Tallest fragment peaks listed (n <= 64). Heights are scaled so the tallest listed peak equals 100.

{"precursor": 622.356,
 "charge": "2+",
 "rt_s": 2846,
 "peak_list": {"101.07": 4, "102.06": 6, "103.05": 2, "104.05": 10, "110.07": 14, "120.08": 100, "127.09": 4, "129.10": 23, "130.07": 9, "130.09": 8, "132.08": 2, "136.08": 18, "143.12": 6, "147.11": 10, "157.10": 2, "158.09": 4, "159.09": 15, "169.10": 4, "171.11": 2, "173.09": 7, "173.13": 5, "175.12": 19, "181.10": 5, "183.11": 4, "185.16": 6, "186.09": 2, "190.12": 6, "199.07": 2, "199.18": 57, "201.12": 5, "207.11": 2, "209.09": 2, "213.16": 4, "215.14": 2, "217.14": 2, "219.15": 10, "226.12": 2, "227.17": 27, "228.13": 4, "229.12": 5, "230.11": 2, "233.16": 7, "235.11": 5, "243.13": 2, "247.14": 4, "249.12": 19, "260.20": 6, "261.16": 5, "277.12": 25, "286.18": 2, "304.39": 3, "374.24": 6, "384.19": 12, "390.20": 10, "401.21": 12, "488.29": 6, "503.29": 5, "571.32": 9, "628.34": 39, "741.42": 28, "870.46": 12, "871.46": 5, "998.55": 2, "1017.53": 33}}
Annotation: y1 +R (175.12), y3 +PE (401.21), y5 +GL (571.32), y6 +G (628.34), y7 +L (741.42), y8 +E (870.46), y9 +F (1017.53), b2 +LI (227.17), b3 +F (374.24), b4 +E (503.29), y1-NH3 (158.09), y3-NH3 (384.19), a2 (199.18), int. LG-CO (143.12), int. LG (171.11), int. EL-CO (215.14), int. LGG (228.13), int. IF-CO (233.16), int. EL (243.13), int. FE-CO (249.12), int. IF (261.16), int. FE (277.12), int. IFE (390.20), immonium E (102.06), immonium F (120.08)
Top candidate: LIFELGGLPER
How sure: 60%
Other contenders: LLFELGGLPER (prob. 40%)
The sequence fits with Ile and with Leu.

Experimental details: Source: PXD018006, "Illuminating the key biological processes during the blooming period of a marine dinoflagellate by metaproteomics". Derived from Prorocentrum donghaiense. Experimental condition: material: cells (field phytoplankton); setting: coastal sea, dinoflagellate bloom area; extract: tryptic peptides, high-pH reversed-phase fraction. Digest: trypsin. Instrument and fragmentation method: Q Exactive HF, HCD.